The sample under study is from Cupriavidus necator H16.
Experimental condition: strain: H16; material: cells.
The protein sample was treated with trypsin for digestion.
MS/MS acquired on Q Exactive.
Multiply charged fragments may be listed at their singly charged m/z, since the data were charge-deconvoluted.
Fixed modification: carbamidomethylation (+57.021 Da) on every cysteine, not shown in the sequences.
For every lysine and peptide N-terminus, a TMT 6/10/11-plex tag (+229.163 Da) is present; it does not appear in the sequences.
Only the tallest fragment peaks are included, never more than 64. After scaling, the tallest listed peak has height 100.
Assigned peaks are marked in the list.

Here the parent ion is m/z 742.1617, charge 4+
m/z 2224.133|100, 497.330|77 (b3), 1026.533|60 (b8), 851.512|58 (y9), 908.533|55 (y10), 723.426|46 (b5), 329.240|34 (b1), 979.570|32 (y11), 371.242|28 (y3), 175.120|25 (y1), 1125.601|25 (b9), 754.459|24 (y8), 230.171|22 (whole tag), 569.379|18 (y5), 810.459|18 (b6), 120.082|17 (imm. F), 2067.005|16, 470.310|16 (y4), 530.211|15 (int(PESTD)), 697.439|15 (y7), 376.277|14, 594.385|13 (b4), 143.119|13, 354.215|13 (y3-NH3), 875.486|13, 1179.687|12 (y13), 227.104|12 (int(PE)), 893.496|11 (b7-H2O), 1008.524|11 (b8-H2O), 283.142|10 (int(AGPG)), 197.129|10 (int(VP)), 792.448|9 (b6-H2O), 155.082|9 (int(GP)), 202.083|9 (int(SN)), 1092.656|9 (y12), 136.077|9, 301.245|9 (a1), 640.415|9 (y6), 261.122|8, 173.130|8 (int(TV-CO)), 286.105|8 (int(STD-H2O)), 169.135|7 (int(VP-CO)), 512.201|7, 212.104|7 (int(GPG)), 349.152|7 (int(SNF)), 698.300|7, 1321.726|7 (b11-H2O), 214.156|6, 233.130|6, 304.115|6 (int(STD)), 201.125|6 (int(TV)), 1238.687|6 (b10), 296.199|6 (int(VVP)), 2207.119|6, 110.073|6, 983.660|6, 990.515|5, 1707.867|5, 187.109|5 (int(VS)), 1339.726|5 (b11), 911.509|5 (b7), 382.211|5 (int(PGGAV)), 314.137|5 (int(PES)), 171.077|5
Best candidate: VPAPESTDVLTVSNFSLAGPGGAVVPVR (confidence 0.99)
Modifications: only the fixed ones; Calculated monoisotopic mass: 2964.6123 Da; Precursor error: +1.8 ppm; Matched intensity: 78%; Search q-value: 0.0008; Observed mass: 2964.618 Da